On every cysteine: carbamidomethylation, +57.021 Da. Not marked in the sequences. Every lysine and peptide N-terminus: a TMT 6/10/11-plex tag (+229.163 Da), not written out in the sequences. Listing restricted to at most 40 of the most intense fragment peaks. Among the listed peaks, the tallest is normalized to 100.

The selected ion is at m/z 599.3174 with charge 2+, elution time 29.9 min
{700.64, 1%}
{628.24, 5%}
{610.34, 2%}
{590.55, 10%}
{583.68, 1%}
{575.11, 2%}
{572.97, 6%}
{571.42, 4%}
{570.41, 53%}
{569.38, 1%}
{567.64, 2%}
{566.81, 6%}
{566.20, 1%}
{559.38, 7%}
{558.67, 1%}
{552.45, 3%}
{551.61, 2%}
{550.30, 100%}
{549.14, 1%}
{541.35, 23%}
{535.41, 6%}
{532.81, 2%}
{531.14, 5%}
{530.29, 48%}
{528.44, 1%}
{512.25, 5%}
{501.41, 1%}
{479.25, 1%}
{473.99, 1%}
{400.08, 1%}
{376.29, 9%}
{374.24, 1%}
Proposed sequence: SGS(ph)SPPK (about even); alternatively SGSS(ph)PPK (less likely); alternatively S(ph)GSSPPK (less likely)
The fragments leave the site open.
Labelled peaks, taking the likeliest candidate:
376.29  y1
530.29  b4-H3PO4
531.14  b4-H3PO4 iso1
541.35  b3
550.30  prec-H3PO4^2
552.45  y3-H2O
570.41  y3
571.42  y3 iso1
590.55  prec-H2O^2
610.34  b4-H2O
628.24  b4

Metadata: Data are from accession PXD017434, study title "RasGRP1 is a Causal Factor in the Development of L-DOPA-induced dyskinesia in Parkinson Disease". Origin (species): Mus musculus. Sample details: material: striatum; treatment: L-DOPA; extract: phosphopeptide enrichment (Fe-NTA). Proteins were subjected to digestion with trypsin. Precursors were fragmented using CID; instrument: Orbitrap Fusion. MS2 resolution: low (0.5 m/z tolerance).